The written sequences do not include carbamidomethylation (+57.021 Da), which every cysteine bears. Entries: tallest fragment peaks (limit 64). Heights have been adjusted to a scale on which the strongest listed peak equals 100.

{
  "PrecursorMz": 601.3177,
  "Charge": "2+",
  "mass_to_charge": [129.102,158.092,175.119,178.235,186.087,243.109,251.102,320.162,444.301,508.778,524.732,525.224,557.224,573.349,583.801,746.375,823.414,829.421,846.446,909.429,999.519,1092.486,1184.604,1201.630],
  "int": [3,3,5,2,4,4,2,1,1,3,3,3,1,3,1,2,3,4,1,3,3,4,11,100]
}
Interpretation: NAGLSADELRR (0.99)
Mods: none
Molecular formula: C48H84N18O18
Calculated mass: 1200.6211 Da
Precursor mass error: -0.2 ppm
Bonds covered: 6 of 10
Measured neutral mass: 1200.621 Da
Fragment ions: 158.092: a2; 175.119: y1; 186.087: b2; 243.109: b3; 444.301: y3; 508.778: y9++; 573.349: y4; 829.421: y7-NH3; 846.446: y7; 999.519: y9-NH3; 1201.630: parent

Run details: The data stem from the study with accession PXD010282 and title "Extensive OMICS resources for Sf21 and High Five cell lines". The study covers Spodoptera frugiperda and Trichoplusia ni. The sample: strain: High Five; material: cells; extract: tryptic peptides, high pH reversed-phase prefractionated; method: MaxQuant Andromeda peak list, HCD FTMS. The proteins had been digested by trypsin. The peak lists were processed by MaxQuant, which moves fragments of known charge to their 1+ m/z.